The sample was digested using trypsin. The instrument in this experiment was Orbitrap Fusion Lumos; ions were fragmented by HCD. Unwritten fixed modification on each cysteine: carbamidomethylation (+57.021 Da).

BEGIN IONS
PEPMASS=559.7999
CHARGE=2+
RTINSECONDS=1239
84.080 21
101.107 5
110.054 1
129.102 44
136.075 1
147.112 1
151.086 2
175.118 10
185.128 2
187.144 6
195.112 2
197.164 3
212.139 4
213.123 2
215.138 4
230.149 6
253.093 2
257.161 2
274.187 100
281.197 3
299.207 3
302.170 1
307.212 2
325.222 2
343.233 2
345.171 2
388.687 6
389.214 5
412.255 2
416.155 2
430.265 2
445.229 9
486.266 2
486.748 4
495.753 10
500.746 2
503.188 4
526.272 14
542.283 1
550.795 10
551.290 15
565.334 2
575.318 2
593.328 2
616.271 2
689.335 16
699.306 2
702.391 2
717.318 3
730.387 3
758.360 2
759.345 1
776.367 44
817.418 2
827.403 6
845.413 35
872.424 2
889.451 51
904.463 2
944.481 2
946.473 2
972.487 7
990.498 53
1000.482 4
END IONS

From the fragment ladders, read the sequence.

Taking the precursor at m/z 559.7999 with its charge of 2+, we get a neutral mass of 1117.585 Da.

y ions in order from the C-terminus, measured from water plus a proton (19.018):
y1 175.118: +156.100 = R
y2 274.187: +99.069 = V
y3 389.214: +115.027 = D
y4 526.272: +137.058 = H
y5 689.335: +163.063 = Y
y6 776.367: +87.032 = S
y7 889.451: +113.084 = L/I
y8 990.498: +101.047 = T
Delta mass, final y ion to intact peptide (MH+): 128.09 = K

b series read N-terminus first; origin at a proton (1.007):
b2 230.149: +229.142 = a gap that may be K + T (this step gives no order)
b3 343.233: +113.084 = L/I
b4 430.265: +87.032 = S
b5 593.328: +163.063 = Y
b6 730.387: +137.059 = H
b7 845.413: +115.026 = D
b8 944.481: +99.068 = V
Mass difference, last b ion to MH+ minus H2O: 156.10 = R

The peptide KTLSYHDVR is the match, with a theoretical mass of 1117.588 Da. These steps cannot tell L from I.

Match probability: 99%
Ion assignments: y2 274.187; y8 990.498; y7 889.451; y6 776.367; b7 845.413; immonium K-NH3 84.080; y5 689.335; p-NH3²⁺ 551.290; y4 526.272; y1 175.118; p-H2O²⁺ 550.795; y8²⁺ 495.753; y7²⁺ 445.229; y8-H2O 972.487; b2 230.149; b7-H2O 827.403; int(TL-CO) 187.144; y6²⁺ 388.687; y3 389.214; a1 101.107; b2-H2O 212.139; int(SYHD) 503.188; int(TL) 215.138; y8-H2O²⁺ 486.748; b6 730.387; b5 593.328; b2-NH3 213.123; b3 343.233; a7 817.418; int(HD) 253.093; y5²⁺ 345.171; b4-H2O 412.255; b5-H2O 575.318; y2-NH3 257.161; int(YHD) 416.155; b3-H2O 325.222; y7-NH3 872.424; b4 430.265; b8 944.481; y6-H2O 758.360; a6 702.391; a5 565.334; immonium Y 136.075; y6-NH3 759.345; int(TLS) 302.170